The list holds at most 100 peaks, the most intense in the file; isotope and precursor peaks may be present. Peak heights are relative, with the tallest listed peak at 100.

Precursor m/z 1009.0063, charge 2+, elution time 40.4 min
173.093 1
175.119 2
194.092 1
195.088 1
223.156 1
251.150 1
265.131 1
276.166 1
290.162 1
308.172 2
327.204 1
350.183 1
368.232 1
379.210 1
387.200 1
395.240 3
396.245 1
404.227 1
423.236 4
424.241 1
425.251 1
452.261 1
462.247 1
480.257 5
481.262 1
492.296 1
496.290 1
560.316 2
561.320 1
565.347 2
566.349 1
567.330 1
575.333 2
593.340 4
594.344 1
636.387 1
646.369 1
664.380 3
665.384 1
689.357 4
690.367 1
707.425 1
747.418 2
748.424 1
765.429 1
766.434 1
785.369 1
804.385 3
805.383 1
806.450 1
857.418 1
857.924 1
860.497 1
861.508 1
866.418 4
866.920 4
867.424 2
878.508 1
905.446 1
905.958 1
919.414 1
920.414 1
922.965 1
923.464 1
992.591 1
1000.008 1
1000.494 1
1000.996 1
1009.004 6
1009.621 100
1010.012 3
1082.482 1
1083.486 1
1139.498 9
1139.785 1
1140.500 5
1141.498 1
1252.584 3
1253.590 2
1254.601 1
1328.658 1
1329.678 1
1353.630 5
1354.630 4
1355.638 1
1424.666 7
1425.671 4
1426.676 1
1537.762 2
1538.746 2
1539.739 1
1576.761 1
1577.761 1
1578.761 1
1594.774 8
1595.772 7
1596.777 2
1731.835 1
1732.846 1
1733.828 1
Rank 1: TALHGLATIGYDDEGVQTR
ID confidence: 99%
Mods: none; Mass error: +3.4 ppm; Explained intensity: 56%; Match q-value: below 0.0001; Protein's organism: Frankia alni
Fragment assignments: y1+ at 175.119; y2+ at 276.166; y3+ at 404.227; y5+ at 560.316; y6+ at 689.357; y7+ at 804.385; y8+ at 919.414; y9+ at 1082.482; y10+ at 1139.498; y11+ at 1252.584; y12+ at 1353.630; y13+ at 1424.666; y14+ at 1537.762; y15+ at 1594.774; y16+ at 1731.835; y16++ at 866.418; y17++ at 922.965; b2+ at 173.093; b4+ at 423.236; b5+ at 480.257; b6+ at 593.340; b7+ at 664.380; b8+ at 765.429; b9+ at 878.508; b13+ at 1328.658; y3-NH3+ at 387.200; y15-H2O+ at 1576.761; y16-H2O++ at 857.418; b5-H2O+ at 462.247; b6-H2O+ at 575.333; b7-H2O+ at 646.369; b8-H2O+ at 747.418; b9-H2O+ at 860.497; a4+ at 395.240; a5+ at 452.261; a6+ at 565.347; a7+ at 636.387; p-H2O++ at 1000.008; p-NH3++ at 1000.494; p++ at 1009.004; int HG at 195.088; int LH-CO at 223.156; int LH at 251.150; int LHG at 308.172; int ALHG at 379.210; a4+ 13C at 396.245; b4+ 13C at 424.241; b5+ 13C at 481.262; y5+ 13C at 561.320; a6+ 13C at 566.349; b6+ 13C at 594.344; b7+ 13C at 665.384; b8-H2O+ 13C at 748.424; b8+ 13C at 766.434; y7+ 13C at 805.383; y16-H2O++ 13C at 857.924; y16++ 13C at 866.920; y16++ 13C2 at 867.424; y8+ 13C at 920.414; y17++ 13C at 923.464; p-NH3++ 13C at 1000.996; y9+ 13C at 1083.486; y10+ 13C at 1140.500; y10+ 13C2 at 1141.498; y11+ 13C at 1253.590; y11+ 13C2 at 1254.601; y12+ 13C at 1354.630; y12+ 13C2 at 1355.638; y13+ 13C at 1425.671; y13+ 13C2 at 1426.676; y15-H2O+ 13C at 1577.761; y15-H2O+ 13C2 at 1578.761; y15+ 13C at 1595.772; y15+ 13C2 at 1596.777; y16+ 13C at 1732.846

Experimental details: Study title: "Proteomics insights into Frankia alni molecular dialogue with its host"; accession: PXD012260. This one is from Frankia alni ACN14a. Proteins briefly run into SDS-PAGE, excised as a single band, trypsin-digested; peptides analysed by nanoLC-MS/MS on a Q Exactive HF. Recorded for this sample: strain: ACN14a. Peptides were generated by digestion with trypsin.